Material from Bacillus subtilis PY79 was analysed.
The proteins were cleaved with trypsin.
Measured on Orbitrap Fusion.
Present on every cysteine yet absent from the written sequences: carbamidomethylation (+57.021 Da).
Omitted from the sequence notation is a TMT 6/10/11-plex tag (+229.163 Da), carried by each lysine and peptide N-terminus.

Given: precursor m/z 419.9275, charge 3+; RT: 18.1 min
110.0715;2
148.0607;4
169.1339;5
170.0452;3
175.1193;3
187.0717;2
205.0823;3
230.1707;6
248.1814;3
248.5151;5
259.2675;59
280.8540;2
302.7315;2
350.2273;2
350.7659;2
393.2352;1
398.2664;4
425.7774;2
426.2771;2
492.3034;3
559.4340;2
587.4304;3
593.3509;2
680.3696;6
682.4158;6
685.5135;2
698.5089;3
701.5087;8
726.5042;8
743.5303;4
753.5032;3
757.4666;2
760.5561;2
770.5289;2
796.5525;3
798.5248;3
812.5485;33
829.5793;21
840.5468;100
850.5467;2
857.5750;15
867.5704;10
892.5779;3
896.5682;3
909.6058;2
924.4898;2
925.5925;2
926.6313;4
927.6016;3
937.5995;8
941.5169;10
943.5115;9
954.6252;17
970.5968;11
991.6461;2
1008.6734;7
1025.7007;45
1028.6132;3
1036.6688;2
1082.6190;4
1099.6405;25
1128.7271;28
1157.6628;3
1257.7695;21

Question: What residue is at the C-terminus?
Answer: That is glutamate (E).

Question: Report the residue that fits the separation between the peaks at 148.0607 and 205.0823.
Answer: The gap is 57.0216, which matches glycine (G), residue mass 57.0215.

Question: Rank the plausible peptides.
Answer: KRNPVGE, probability 0.99

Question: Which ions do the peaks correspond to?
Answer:
148.0607: y1
187.0717: y2-18
205.0823: y2
230.1707: cleaved tag
559.4340: a1
587.4304: b1
726.5042: b2-17
743.5303: b2
829.5793: a3
840.5468: b3-17
857.5750: b3
926.6313: a4
937.5995: b4-17
954.6252: b4
1036.6688: b5-17
1257.7695: p

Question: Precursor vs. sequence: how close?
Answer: Using the theoretical m/z of 419.9275, one obtains an error of 0.0 ppm.

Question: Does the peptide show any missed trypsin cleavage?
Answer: Number missed: 2, directly after K1 and R2.

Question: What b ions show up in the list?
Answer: b1, b2, b3 and b4.

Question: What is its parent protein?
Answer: Putative TrmH family tRNA/rRNA methyltransferase YacO (yacO, Q06753), residues 243 to 249.